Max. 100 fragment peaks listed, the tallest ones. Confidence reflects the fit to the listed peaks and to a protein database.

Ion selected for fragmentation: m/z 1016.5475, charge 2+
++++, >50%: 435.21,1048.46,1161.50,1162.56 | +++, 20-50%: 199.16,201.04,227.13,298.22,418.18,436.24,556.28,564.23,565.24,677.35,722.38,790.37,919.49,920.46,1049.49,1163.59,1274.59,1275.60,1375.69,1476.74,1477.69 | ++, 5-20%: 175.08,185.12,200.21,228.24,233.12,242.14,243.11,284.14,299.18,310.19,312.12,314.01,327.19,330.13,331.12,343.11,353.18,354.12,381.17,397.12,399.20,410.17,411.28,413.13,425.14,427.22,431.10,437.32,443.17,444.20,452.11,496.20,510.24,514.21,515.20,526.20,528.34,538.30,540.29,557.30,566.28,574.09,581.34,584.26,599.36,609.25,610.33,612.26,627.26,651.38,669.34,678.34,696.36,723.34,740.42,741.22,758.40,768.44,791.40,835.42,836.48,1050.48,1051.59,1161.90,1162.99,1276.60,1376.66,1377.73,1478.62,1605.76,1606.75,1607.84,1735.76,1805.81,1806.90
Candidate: LIAEETTILEEILEPYR
Confidence: 0.99
Modifications: none
Molecular formula: C92H150N20O31
Calculated monoisotopic mass: 2031.0776 Da
Precursor error: +1.4 ppm
Backbone bonds with an ion: 14 of 16
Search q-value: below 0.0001
Observed mass: 2031.080 Da
Order taken from the database: P15-Y16
Ions assigned:
y1 175.08
a2 199.16
b2 227.13
b3 298.22
a4 399.20
b4-NH3 410.17
y3-NH3 418.18
b4 427.22
y3 435.21
y3 13C 436.24
a5 528.34
b5-H2O 538.30
b5 556.28
y4 564.23
y9²⁺ 581.34
y5 677.35
y5 13C 678.34
b7-H2O 740.42
b7 758.40
y6 790.37
y7 919.49
y7 13C 920.46
y8 1048.46
y8 13C 1049.49
y9 1161.50
y10 1274.59
y11 1375.69
y11 13C 1376.66
y12 1476.74
y12 13C 1477.69
y13 1605.76
y15 1805.81

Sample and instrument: The origin of the sample is Trichodesmium erythraeum IMS101. The sample: strain: IMS101. Digestion enzyme: trypsin. The mass spectrometer was Orbitrap Fusion. Low-resolution MS/MS; allow 0.5 m/z on fragment masses.